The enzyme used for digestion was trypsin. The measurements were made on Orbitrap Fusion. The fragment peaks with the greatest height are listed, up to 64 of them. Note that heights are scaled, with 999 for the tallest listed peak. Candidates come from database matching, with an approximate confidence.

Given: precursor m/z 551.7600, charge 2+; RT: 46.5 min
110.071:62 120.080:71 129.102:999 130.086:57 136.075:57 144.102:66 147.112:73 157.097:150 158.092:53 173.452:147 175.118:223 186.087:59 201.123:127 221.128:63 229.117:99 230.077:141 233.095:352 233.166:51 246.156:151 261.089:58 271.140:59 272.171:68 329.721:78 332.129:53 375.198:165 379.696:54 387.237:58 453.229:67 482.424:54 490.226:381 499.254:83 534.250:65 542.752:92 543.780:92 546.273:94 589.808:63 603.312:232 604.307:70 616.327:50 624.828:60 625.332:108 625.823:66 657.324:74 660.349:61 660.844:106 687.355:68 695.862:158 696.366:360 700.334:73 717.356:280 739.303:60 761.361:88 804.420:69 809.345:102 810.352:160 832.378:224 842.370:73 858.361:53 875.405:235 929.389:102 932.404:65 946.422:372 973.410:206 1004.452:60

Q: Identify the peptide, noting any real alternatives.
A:
1. GVNDNLDEAR, secure

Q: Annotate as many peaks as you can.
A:
| m/z | ion |
|---|---|
| 175.118 | y1 |
| 246.156 | y2 |
| 375.198 | y3 |
| 490.226 | y4 |
| 603.312 | y5 |
| 717.356 | y6 |
| 832.378 | y7 |
| 946.422 | y8 |
| 157.097 | b2 |
| 271.140 | b3 |
| 158.092 | y1-NH3 |
| 700.334 | y6-NH3 |
| 929.389 | y8-NH3 |
| 129.102 | a2 |
| 542.752 | p-H2O++ |
| 201.123 | internal LD-CO |
| 229.117 | internal LD |
| 230.077 | internal ND |

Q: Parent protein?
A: Probable dual-specificity RNA methyltransferase RlmN (rlmN, A0A3E2VGB8, Enterocloster citroniae), residues 270 to 279; it is shared, with other genes numbering 1.

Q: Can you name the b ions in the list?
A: b2 and b3.

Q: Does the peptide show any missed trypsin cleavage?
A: Missed sites: 0.